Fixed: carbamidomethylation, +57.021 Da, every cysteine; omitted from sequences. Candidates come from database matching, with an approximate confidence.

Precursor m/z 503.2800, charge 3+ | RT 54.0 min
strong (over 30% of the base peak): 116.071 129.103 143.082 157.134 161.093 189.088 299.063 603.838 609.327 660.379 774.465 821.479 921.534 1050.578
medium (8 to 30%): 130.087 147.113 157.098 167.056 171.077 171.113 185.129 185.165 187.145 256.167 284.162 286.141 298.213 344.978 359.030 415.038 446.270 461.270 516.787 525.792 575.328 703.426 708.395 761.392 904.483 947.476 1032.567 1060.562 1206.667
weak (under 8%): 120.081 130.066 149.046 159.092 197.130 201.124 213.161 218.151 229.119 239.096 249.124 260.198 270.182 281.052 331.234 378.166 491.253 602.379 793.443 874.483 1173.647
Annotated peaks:
y11²⁺	603.84
y8	921.53
y12²⁺	660.38
y7	774.47
a2	161.09
b2	189.09
y9	1050.58
y9²⁺	525.79
y6	703.43
y9-H2O²⁺	516.79
y8²⁺	461.27
y10²⁺	575.33
b3-H2O	284.16
y9-H2O	1032.57
y11	1206.67
b2-H2O	171.08
y4	446.27
y2-NH3	229.12
imm F	120.08
y5	602.38
First choice: STIGVEFATRSIQV (good, 90%)
Elemental formula: C66H110N18O22
Backbone bonds with an ion: 9 of 13
Precursor neutral mass: 1506.818 Da

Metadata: The sample was prepared from Homo sapiens. Ion dissociation was performed by HCD.